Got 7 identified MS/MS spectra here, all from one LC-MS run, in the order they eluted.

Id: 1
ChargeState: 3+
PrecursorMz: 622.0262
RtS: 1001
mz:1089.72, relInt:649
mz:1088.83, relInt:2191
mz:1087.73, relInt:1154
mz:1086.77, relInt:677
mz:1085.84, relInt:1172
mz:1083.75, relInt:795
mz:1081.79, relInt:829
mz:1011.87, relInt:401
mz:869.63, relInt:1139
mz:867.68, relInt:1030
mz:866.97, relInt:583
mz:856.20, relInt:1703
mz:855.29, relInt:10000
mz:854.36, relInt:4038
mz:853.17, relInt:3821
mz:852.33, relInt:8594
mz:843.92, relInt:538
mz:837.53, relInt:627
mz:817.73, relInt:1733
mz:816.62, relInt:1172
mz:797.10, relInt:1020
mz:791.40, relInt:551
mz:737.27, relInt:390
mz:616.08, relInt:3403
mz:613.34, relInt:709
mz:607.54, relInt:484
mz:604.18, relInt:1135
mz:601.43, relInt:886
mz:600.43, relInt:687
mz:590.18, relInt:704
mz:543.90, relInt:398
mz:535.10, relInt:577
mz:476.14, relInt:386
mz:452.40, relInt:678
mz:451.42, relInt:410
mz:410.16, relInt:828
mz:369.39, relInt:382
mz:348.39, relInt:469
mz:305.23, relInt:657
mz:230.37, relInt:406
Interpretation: (tmtpro)-GPAASTQEK(tmtpro)NPR (probable)
Chemical formula: C67[13C]14H136N20[15N]4O25
Marked peaks: [(410.16, "y4++"), (601.43, "b4+"), (616.08, "precursor-H2O+++"), (797.10, "b10++")]

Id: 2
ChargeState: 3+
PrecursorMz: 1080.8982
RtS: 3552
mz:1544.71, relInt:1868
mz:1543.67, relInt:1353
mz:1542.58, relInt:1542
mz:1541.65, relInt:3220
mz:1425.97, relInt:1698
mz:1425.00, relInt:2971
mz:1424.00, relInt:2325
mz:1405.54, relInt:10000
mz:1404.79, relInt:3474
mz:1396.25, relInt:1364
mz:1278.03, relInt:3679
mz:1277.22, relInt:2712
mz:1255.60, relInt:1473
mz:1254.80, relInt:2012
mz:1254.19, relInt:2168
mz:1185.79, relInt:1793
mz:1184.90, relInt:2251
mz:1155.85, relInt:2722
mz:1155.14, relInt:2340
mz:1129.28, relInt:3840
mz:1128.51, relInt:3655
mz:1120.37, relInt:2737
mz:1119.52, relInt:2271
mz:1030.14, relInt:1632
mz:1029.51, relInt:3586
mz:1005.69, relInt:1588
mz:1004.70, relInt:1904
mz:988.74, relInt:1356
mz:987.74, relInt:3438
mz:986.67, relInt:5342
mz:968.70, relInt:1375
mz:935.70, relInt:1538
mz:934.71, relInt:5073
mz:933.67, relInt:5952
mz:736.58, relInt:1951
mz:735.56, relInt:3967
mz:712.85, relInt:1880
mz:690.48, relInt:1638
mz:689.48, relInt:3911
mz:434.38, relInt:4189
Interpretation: (tmtpro)-EPSAPSIPTPAYQSSPAGGHAPTPPTPAPR (probable)
Chemical formula: C138[13C]7H223N37[15N]2O45
Marked peaks: [(434.38, "b1+"), (689.48, "b4+"), (690.48, "b4+ M+1"), (712.85, "y15++"), (735.56, "y7+"), (736.58, "y7+ M+1"), (933.67, "y9+"), (968.70, "b7-H2O+"), (986.67, "b7+"), (987.74, "b7+ M+1"), (1004.70, "y10+"), (1029.51, "y21++"), (1119.52, "b20++ or y23-H2O++"), (1128.51, "y23++"), (1184.90, "y24++ or b9+"), (1424.00, "y15+")]

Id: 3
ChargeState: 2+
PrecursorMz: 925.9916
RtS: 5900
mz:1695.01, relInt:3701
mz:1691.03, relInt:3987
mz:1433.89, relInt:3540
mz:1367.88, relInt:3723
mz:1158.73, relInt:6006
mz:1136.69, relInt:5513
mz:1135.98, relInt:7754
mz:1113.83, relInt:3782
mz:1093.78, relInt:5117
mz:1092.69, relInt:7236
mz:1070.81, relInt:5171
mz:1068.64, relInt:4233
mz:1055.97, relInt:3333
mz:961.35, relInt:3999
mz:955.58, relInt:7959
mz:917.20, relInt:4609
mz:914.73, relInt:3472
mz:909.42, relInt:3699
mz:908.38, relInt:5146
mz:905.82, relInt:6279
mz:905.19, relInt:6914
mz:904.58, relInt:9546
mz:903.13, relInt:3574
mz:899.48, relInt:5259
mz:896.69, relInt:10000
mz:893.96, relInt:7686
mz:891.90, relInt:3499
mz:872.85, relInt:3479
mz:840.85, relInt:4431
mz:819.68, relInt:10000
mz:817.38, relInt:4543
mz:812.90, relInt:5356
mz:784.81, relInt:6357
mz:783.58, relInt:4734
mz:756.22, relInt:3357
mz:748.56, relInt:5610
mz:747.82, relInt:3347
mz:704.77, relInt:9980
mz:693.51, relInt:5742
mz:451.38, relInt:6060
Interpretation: (tmtpro)-IC(cam)DFDLGSGMK(tmtpro) (secure)
Chemical formula: C68[13C]14H133N15[15N]4O24S2
Marked peaks: [(451.38, "y1+"), (693.51, "b3+"), (783.58, "y5+"), (896.69, "y6+"), (917.20, "precursor-H2O++"), (955.58, "b5+"), (1068.64, "b6+"), (1158.73, "y8+"), (1433.89, "y10+")]

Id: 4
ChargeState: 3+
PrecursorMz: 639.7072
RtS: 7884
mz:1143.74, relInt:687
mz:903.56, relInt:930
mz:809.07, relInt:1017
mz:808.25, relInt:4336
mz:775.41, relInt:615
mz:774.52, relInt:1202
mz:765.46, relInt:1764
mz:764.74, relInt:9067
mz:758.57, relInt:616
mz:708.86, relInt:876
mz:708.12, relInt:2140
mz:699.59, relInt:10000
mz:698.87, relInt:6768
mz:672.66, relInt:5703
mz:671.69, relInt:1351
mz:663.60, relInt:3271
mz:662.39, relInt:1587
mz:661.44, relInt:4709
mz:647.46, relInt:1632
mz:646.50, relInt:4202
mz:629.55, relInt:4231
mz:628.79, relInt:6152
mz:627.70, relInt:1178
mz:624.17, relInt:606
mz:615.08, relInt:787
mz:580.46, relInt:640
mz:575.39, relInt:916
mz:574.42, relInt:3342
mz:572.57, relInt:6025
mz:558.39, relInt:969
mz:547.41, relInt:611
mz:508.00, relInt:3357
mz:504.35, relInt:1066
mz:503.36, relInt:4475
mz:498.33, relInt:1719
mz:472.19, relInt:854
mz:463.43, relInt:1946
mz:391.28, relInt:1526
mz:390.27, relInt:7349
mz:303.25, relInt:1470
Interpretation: (tmtpro)-ELVPSLAEISALSQR (secure)
Chemical formula: C78[13C]7H146N20[15N]2O27
Marked peaks: [(303.25, "y2+"), (390.27, "y3+"), (391.28, "y3+ M+1"), (503.36, "y4+"), (504.35, "y4+ M+1"), (508.00, "b7++"), (547.41, "b2+"), (572.57, "b8++"), (574.42, "y5+"), (575.39, "y5+ M+1"), (628.79, "b9++"), (646.50, "b3+"), (647.46, "b3+ M+1"), (661.44, "y6+"), (662.39, "y6+ M+1"), (663.60, "b10-H2O++"), (672.66, "b10++"), (708.12, "b11++"), (764.74, "b12++"), (774.52, "y7+"), (775.41, "y7+ M+1"), (808.25, "b13++"), (903.56, "y8+"), (1143.74, "b8+")]

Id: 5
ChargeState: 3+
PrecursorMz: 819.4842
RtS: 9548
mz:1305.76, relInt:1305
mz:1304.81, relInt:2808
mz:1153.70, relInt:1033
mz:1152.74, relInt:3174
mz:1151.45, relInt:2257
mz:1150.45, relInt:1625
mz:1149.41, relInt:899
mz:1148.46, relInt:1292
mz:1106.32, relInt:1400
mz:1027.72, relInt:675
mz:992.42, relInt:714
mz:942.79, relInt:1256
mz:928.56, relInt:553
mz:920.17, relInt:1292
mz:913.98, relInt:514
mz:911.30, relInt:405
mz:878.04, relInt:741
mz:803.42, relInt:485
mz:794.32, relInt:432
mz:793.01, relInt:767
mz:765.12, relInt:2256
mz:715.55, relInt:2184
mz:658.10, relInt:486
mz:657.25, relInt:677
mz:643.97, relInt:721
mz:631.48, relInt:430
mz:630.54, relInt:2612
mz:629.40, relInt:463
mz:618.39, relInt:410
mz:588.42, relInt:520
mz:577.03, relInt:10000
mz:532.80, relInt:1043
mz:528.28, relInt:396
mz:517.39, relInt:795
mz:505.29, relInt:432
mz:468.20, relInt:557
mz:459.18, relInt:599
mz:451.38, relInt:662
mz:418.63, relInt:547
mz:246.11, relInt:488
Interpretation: (tmtpro)-K(tmtpro)VVEYSDVILEVLDAR (secure)
Chemical formula: C99[13C]14H188N22[15N]4O33
Marked peaks: [(246.11, "y2+"), (505.29, "y9-H2O++"), (532.80, "b4++"), (715.55, "b7++"), (765.12, "b8++"), (878.04, "b10++"), (928.56, "y8+"), (942.79, "b11++"), (992.42, "b12++"), (1027.72, "y9+"), (1106.32, "b14++")]

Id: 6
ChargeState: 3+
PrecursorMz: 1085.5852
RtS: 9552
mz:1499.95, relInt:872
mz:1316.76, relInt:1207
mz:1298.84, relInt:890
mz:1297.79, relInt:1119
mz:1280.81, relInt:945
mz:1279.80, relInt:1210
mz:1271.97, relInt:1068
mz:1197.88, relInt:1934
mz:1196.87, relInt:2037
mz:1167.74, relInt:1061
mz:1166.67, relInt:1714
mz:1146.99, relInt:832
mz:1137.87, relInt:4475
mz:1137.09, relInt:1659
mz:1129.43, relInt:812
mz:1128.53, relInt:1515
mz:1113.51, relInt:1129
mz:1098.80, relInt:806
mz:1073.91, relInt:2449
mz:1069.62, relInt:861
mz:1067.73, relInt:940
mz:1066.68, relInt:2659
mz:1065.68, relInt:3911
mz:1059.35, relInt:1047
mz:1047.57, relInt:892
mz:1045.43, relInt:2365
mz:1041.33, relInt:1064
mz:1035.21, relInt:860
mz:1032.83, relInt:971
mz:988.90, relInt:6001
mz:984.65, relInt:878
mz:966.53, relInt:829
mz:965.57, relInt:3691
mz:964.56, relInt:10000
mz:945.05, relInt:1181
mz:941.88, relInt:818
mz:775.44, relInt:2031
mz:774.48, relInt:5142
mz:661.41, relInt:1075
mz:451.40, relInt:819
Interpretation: (tmtpro)-ENIIPLLVTSNSDQFLTTPDGDEK(tmtpro) (probable)
Chemical formula: C131[13C]14H234N30[15N]4O49
Marked peaks: [(451.40, "y1+"), (661.41, "b3+"), (774.48, "b4+"), (775.44, "b4+ M+1"), (964.56, "y6+"), (965.57, "y6+ M+1"), (984.65, "b6+"), (988.90, "b15++"), (1045.43, "b16++"), (1047.57, "y7-H2O+"), (1065.68, "y7+"), (1066.68, "y7+ M+1"), (1166.67, "y8+"), (1167.74, "y8+ M+1"), (1196.87, "b8+"), (1197.88, "b8+ M+1"), (1271.97, "b21-H2O++"), (1279.80, "y9+"), (1297.79, "b9+ or y21++")]

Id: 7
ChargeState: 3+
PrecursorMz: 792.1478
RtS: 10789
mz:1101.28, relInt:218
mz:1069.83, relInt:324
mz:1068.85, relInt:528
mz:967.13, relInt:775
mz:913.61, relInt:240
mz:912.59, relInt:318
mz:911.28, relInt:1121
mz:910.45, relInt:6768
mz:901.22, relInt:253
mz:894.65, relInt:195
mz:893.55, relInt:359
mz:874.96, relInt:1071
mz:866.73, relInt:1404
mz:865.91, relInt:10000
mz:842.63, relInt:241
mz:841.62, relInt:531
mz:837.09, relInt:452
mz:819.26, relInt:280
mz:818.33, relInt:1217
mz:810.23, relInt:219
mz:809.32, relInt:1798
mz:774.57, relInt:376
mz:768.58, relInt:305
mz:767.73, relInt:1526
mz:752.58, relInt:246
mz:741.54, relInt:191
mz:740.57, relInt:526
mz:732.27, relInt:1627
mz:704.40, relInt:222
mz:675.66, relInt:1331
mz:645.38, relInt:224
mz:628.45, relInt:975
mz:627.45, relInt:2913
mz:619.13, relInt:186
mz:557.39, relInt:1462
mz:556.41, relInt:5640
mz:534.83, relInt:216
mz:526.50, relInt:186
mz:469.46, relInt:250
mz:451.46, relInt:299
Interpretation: (tmtpro)-FLAAFTLPALLATLAPQGVR (probable)
Chemical formula: C107[13C]7H185N25[15N]2O27
Marked peaks: [(556.41, "y5+"), (557.39, "y5+ M+1"), (627.45, "y6+"), (628.45, "y6+ M+1"), (675.66, "b10++"), (732.27, "b11++"), (740.57, "y7+"), (741.54, "y7+ M+1"), (767.73, "b12++"), (809.32, "b13-H2O++"), (818.33, "b13++"), (841.62, "y8+"), (842.63, "y8+ M+1"), (865.91, "b14-H2O++"), (874.96, "b14++"), (901.22, "b15-H2O++"), (910.45, "b15++"), (912.59, "y9+"), (1068.85, "b7+"), (1069.83, "b7+ M+1")]

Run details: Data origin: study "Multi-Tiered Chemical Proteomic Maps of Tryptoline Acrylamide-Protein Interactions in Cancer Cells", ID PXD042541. In terms of species, the sample is from Homo sapiens. The sample: strain: Ramos; material: cells. Protein cleavage by trypsin. For these spectra the fragmentation method was CID. Fragment m/z values are accurate only to about 0.5.